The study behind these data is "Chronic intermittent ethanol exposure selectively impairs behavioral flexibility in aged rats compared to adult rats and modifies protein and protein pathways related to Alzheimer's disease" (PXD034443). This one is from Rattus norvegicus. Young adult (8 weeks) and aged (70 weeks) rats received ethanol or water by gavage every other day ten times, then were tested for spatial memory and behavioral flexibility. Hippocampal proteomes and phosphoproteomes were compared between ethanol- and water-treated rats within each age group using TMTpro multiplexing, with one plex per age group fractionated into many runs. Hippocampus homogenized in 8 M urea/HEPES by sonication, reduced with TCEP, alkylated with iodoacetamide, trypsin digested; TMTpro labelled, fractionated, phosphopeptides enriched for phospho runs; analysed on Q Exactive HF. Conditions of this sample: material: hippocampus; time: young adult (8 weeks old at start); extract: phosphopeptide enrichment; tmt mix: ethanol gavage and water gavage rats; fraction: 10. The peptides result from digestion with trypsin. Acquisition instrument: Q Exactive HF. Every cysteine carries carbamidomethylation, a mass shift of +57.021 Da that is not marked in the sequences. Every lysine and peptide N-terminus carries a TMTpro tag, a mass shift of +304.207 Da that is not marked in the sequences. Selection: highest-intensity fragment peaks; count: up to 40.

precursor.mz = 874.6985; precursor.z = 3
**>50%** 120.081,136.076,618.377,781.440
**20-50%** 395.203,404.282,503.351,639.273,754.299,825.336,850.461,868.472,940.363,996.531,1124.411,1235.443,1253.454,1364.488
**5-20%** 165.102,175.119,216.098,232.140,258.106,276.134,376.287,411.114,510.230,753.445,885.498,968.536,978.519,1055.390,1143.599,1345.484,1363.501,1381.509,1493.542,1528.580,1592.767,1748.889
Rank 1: VVDYSQFQES[Phospho]DDADEDYGR - near certain, 99%
Formula: C102[13C]7H158N25[15N]2O46P | Intensity explained: 88% | Backbone bonds with an ion: 16 of 18 | Observed mass: 2621.074 Da | Residues whose order the peaks leave open: Q8-S10
Identified fragments: 618.377 (b3+), 120.081 (Imm-F), 136.076 (Imm-Y), 781.440 (b4+), 996.531 (b6+), 395.203 (y3+), 868.472 (b5+), 1253.454 (y11-H3PO4+), 825.336 (y7+), 850.461 (b5-H2O+), 639.273 (y5+), 404.282 (b1+), 1124.411 (y10-H3PO4+), 503.351 (b2+), 754.299 (y6+), 940.363 (y8+), 978.519 (b6-H2O+), 510.230 (y4+), 232.140 (y2+), 1143.599 (b7+), 175.119 (y1+), 1528.580 (y13-H3PO4+), 276.134 (int QF), 1055.390 (y9+), 753.445 (a4+), 968.536 (a6+), 376.287 (a1+), 216.098 (int SQ), 258.106 (int QE), 1381.509 (y12-H3PO4+)